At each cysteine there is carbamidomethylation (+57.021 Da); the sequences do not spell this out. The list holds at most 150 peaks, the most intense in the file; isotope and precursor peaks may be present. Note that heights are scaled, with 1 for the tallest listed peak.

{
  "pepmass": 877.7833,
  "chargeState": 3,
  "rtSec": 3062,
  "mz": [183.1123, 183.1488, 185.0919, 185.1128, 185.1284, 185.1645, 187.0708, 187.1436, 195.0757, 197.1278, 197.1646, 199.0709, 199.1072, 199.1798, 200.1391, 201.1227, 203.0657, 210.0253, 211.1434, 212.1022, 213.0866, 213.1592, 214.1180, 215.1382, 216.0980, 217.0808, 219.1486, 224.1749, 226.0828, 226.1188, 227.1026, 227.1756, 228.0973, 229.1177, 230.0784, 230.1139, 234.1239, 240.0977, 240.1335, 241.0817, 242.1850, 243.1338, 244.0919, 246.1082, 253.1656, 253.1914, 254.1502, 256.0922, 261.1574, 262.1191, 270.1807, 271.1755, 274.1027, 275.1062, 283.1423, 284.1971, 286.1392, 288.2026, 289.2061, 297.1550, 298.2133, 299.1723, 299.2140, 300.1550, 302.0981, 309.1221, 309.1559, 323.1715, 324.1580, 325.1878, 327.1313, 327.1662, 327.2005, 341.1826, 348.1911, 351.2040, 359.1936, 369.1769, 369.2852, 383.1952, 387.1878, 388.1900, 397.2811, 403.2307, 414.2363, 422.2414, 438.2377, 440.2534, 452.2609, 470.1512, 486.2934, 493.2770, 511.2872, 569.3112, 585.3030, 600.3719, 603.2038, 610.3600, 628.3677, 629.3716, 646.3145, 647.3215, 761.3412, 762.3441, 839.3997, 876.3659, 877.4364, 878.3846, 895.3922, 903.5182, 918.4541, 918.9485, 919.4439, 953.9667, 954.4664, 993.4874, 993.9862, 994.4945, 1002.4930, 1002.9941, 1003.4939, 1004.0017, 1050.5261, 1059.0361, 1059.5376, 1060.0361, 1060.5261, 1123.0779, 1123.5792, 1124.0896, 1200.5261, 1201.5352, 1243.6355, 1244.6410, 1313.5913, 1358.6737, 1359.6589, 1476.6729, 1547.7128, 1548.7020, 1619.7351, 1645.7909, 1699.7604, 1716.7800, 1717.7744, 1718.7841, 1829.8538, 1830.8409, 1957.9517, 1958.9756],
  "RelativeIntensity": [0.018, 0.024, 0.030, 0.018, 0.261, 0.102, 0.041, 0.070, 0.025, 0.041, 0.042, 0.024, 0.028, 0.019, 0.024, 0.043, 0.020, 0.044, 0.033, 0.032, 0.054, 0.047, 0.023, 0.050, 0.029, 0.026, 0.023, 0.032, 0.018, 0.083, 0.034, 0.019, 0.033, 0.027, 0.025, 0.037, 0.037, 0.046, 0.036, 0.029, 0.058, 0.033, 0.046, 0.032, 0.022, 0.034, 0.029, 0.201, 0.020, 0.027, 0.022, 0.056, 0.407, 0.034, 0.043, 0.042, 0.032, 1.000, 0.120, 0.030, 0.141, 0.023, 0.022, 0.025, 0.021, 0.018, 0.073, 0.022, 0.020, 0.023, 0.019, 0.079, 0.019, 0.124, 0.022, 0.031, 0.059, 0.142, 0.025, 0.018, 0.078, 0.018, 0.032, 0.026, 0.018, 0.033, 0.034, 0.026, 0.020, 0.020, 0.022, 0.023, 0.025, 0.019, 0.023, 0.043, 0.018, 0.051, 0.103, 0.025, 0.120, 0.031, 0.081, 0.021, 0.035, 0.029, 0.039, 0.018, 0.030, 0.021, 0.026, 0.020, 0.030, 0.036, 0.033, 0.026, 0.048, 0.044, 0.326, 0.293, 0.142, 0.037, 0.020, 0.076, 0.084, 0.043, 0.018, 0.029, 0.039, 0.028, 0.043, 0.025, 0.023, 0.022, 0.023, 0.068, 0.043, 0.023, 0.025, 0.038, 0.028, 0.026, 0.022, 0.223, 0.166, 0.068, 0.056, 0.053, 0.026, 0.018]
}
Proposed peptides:
#1 GDTIKLPAGTIAYLANRDDNEDLR (confidence 90%)
Mods: none
Elemental formula: C112H183N33O40
Theoretical neutral mass: 2630.3300 Da
Precursor mass error: -0.7 ppm
Matched intensity: 62%
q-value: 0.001
Explained peaks:
288.20,y2
403.23,y3
646.31,y5
761.34,y6
918.45,y16++
953.97,y17++
1002.49,y18++
1059.04,y19++
1123.08,y20++
274.10,b3
387.19,b4
628.37,b6
271.18,y2-NH3
1200.53,y10-NH3
1476.67,y12-NH3
1547.71,y13-NH3
993.49,y18-H2O++
993.99,y18-NH3++
256.09,b3-H2O
369.18,b4-H2O
610.36,b6-H2O
246.11,a3
359.19,a4
600.37,a6
183.15,int. LP-CO
185.13,int. IA
187.14,int. TI-CO
197.13,int. TI-H2O
199.07,int. DT-H2O
201.12,int. DL-CO
211.14,int. LP
212.10,int. AGT-H2O
215.14,int. TI
216.10,int. NE-CO
217.08,int. DT
226.08,int. NE-H2O
226.12,int. PAG
229.12,int. DL
230.08,int. DN
230.11,int. AGT
242.19,int. IK
244.09,int. NE
299.17,int. LAN
327.17,int. PAGT
348.19,int. IAY
440.25,int. PAGTI
511.29,int. PAGTIA
275.11,b3 M+1
289.21,y2 M+1
388.19,b4 M+1
629.37,b6 M+1
647.32,y5 M+1
762.34,y6 M+1
918.95,y16++ M+1
919.44,y16++ M+2
954.47,y17++ M+1
994.49,y18-NH3++ M+1
1002.99,y18++ M+1
1003.49,y18++ M+2
1004.00,y18++ M+3
1059.54,y19++ M+1
1060.04,y19++ M+2
1123.58,y20++ M+1
1124.09,y20++ M+2
1201.54,y10-NH3 M+1

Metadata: Protease for the digest: trypsin. Fragmentation mode: HCD.